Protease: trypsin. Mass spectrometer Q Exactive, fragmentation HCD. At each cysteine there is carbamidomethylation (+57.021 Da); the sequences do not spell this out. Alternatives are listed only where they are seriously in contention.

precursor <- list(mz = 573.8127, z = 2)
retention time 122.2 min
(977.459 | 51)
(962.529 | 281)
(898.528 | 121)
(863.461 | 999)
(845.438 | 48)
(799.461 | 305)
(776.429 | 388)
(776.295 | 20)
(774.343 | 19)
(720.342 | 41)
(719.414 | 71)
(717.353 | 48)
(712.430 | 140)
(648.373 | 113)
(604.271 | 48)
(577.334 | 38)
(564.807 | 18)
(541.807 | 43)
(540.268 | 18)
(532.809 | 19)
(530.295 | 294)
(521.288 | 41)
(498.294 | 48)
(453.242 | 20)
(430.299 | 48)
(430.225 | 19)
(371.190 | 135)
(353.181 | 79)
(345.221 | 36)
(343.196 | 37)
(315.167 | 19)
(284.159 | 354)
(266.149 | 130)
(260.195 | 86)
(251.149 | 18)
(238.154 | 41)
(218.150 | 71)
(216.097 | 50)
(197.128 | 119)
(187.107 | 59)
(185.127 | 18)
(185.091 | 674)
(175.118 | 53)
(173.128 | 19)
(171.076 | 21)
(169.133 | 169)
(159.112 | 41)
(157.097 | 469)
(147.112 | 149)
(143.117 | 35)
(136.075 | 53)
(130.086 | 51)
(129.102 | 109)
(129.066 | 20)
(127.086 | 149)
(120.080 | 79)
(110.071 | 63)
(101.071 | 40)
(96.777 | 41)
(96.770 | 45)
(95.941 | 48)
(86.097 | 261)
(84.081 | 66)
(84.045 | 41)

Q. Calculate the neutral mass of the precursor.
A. Subtract 1.00728 from the m/z and multiply the result by 2: 1145.611 Da.

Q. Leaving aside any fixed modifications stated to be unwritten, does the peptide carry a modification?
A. Reportable modification: yes; oxidation on M8.

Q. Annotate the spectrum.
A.
| m/z | ion |
|---|---|
| 147.112 | y1 |
| 260.195 | y2 |
| 430.299 | y4 |
| 577.334 | y5 |
| 648.373 | y6 |
| 719.414 | y7 |
| 776.429 | y8 |
| 863.461 | y9 |
| 962.529 | y10 |
| 530.295 | y11(2+) |
| 185.091 | b2 |
| 284.159 | b3 |
| 371.190 | b4 |
| 774.343 | b9 |
| 129.102 | y1-H2O |
| 130.086 | y1-NH3 |
| 712.430 | y8-CH4SO |
| 799.461 | y9-CH4SO |
| 898.528 | y10-CH4SO |
| 498.294 | y11-CH4SO(2+) |
| 521.288 | y11-H2O(2+) |
| 266.149 | b3-H2O |
| 353.181 | b4-H2O |
| 157.097 | a2 |
| 343.196 | a4 |
| 564.807 | prec-H2O(2+) |
| 101.071 | int GA-CO |
| 129.066 | int GA |
| 159.112 | int VS-CO |
| 169.133 | int PV-CO |
| 187.107 | int VS |
| 197.128 | int PV |
| 216.097 | int SGA |
| 315.167 | int VSGA |
| 84.081 | imm. K-NH3 |
| 86.097 | imm. L/I |

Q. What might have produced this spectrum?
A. SPVSGAAM[Oxidation]GLIK
Confidence: 0.99
Runners-up: none

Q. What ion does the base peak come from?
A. The ion at m/z 863.461 is y9, corresponding to the last 9 residues (SGAAMGLIK), charge 1+.

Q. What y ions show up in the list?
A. y1, y2, y4, y5, y6, y7, y8, y9, y10 and y11.

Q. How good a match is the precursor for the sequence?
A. The theoretical m/z is 573.8130, which gives an error of -0.5 ppm.